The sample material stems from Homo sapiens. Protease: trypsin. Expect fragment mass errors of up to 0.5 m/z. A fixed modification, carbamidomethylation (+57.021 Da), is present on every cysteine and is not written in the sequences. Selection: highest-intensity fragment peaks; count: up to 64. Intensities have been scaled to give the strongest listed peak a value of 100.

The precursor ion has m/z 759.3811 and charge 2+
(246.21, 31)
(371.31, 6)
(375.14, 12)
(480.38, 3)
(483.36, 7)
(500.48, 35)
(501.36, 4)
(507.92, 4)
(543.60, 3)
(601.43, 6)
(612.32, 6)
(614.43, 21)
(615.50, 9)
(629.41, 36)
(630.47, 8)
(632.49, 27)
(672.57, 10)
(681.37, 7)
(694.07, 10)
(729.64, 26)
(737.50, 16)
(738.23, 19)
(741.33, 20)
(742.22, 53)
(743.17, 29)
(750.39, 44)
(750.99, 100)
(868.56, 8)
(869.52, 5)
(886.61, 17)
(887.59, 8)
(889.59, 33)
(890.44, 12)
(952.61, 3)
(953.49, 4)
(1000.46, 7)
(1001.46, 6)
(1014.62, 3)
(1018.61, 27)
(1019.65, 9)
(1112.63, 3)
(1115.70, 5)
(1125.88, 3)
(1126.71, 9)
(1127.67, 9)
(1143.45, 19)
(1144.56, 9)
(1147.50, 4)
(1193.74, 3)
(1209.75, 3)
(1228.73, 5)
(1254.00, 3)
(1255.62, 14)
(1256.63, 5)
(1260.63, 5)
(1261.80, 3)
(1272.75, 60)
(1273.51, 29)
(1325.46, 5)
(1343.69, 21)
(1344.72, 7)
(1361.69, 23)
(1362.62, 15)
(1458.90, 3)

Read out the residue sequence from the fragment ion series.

Precursor m/z 759.3811, charge 2+, neutral mass 1516.748 Da.

y-ion ladder, read starting at the C-terminus, from H2O plus a proton (19.018):
y2 246.21: +227.19 = a gap that could be A + R, or K/Q + V, or L/I + N
y3 375.14: +128.93 = E
y5 632.49: +257.35 = a gap that could be A + W, or C(+57.02) + P, or E + K/Q, or R + T
y7 889.59: +257.10 = a gap that could be A + W, or C(+57.02) + P, or E + K/Q, or R + T
y8 1018.61: +129.02 = E
y9 1147.50: +128.89 = E
y10 1260.63: +113.13 = L/I
y11 1361.69: +101.06 = T
Beyond the last y ion, up to the whole peptide (MH+): 156.06 = R

b series, N-terminal end first, starting from the mass of a proton (1.007):
b(n) 371.31: +370.30 = an unassigned stretch
b(n) 500.48: +129.17 = E
b(n) 629.41: +128.93 = E
b(n) 886.61: +257.20 = a gap that could be A + W, or C(+57.02) + P, or E + K/Q, or R + T
b(n) 1014.62: +128.01 = K/Q
b(n) 1143.45: +128.83 = E
b(n) 1272.75: +129.30 = E
b(n) 1343.69: +70.94 = A
MH+ - H2O - last b ion: 156.05 = R

These steps get as far as RTLEE[257.20](K/Q)EEAR, leaving the gaps open. Each L may be isoleucine.

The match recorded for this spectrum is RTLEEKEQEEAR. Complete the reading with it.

257.20 Da is KE, whose residues add up to 257.138.
Peptide mass: 1516.748 Da (calculated).

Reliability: 0.99
What each peak is:
246.21: y2
375.14: y3
632.49: y5
889.59: y7
1018.61: y8
1147.50: y9
1260.63: y10
1361.69: y11
681.37: y11^2
371.31: b3
500.48: b4
629.41: b5
886.61: b7
1014.62: b8
1143.45: b9
1272.75: b10
1343.69: b11
614.43: y5-H2O
1000.46: y8-H2O
483.36: b4-NH3
612.32: b5-NH3
868.56: b7-H2O
1126.71: b9-NH3
1255.62: b10-NH3
601.43: a5
1115.70: a9
672.57: b11^2 or y11-H2O^2
750.39: parent-H2O^2
501.36: b4 M+1
615.50: y5-H2O M+1
630.47: b5 M+1
887.59: b7 M+1
890.44: y7 M+1
1019.65: y8 M+1
1144.56: b9 M+1
1256.63: b10-NH3 M+1
1261.80: y10 M+1
1362.62: y11 M+1